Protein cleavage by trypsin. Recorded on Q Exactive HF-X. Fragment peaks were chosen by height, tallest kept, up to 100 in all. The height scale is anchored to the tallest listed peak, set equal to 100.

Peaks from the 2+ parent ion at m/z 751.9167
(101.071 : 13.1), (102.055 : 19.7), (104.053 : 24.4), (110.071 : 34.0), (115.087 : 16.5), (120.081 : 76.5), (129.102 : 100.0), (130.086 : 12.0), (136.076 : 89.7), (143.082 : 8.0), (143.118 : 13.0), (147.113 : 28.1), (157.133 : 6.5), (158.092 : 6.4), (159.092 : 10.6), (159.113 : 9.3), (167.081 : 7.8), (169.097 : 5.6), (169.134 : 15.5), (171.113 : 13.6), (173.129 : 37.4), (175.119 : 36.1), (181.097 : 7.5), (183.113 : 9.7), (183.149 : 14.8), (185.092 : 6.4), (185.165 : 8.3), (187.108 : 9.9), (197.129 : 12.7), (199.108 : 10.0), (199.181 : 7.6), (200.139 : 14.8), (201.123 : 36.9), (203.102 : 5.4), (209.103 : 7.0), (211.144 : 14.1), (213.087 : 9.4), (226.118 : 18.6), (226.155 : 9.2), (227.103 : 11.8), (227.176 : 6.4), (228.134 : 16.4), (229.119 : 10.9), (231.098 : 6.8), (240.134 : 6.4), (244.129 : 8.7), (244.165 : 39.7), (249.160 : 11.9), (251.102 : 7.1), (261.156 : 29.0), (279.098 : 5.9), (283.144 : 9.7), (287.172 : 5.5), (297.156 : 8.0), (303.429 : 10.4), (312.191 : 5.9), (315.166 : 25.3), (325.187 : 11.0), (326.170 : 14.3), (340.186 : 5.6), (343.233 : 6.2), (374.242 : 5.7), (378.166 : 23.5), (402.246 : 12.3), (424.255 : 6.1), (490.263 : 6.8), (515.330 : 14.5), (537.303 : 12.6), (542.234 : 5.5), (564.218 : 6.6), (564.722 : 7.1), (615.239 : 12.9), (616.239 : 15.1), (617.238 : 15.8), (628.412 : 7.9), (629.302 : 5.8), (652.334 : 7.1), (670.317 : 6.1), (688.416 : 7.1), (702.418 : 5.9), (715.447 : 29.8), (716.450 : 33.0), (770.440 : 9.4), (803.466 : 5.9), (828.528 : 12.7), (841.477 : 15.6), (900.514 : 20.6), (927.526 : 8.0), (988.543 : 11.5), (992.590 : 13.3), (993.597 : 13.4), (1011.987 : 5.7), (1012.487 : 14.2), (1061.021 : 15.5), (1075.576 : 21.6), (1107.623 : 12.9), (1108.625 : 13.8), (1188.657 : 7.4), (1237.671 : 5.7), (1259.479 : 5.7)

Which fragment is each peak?
y1 +K	147.113
y2 +P	244.165
y3 +V	343.233
y7	770.440
y8 +A	841.477
y9 +F	988.543
y10 +S	1075.576
y11 +L	1188.657
b2 +SL	201.123
b3 +N	315.166
y1-H2O	129.102
y1-NH3	130.086
y2-H2O	226.155
b2-H2O	183.113
b3-H2O	297.156
a2	173.129
a3	287.172
int. QVP	325.187
immonium Q	101.071
immonium E	102.055
immonium F	120.081

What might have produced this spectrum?
SLNLSFAGLEQVPK (prob. 99%)

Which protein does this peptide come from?
Monocyte differentiation antigen CD14 (CD14, P08571, Homo sapiens), residues 280 to 293.